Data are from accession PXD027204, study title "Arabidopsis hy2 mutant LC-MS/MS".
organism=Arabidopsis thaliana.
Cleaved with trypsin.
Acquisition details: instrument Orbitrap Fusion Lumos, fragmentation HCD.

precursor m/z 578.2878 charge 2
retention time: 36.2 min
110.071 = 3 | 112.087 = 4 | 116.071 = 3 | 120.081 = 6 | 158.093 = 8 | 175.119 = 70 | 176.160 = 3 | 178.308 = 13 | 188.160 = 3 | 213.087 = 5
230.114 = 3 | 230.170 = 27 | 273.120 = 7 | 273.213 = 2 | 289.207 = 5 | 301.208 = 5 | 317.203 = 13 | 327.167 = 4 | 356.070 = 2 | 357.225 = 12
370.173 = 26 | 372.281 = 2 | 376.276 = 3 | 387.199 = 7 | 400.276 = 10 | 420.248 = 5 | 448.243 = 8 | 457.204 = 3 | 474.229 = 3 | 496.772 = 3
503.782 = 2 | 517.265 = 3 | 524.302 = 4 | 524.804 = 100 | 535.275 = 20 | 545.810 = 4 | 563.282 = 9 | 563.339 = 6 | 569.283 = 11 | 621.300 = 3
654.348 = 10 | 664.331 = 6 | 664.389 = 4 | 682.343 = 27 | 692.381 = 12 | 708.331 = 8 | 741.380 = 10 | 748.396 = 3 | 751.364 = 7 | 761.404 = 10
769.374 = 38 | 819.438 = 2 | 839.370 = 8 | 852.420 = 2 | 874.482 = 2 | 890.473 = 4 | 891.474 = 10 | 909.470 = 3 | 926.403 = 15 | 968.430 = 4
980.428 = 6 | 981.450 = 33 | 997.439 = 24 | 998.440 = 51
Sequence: [TMT6plex]-SMSFSPDR
Posterior probability: 0.99
Modifications: a TMT 6/10/11-plex tag on the N-terminus
Theoretical neutral mass: 1154.5593 Da
Intensity explained: 52%
Observed mass: 1154.561 Da
Fragment matches: 112.087 [immonium R-NH3], 120.081 [immonium F], 158.093 [y1-NH3], 175.119 [y1], 213.087 [int(PD)], 230.170 [tag ion], 273.120 [y2-NH3], 289.207 [a1], 317.203 [b1], 370.173 [y3-NH3], 387.199 [y3], 420.248 [a2], 448.243 [b2], 457.204 [y4-NH3], 474.229 [y4], 517.265 [b3-H2O], 535.275 [b3], 569.283 [prec-H2O++], 621.300 [y5], 654.348 [a4], 664.331 [b4-H2O], 682.343 [b4], 708.331 [y6], 741.380 [a5], 751.364 [b5-H2O], 769.374 [b5], 839.370 [y7], 981.450 [b7]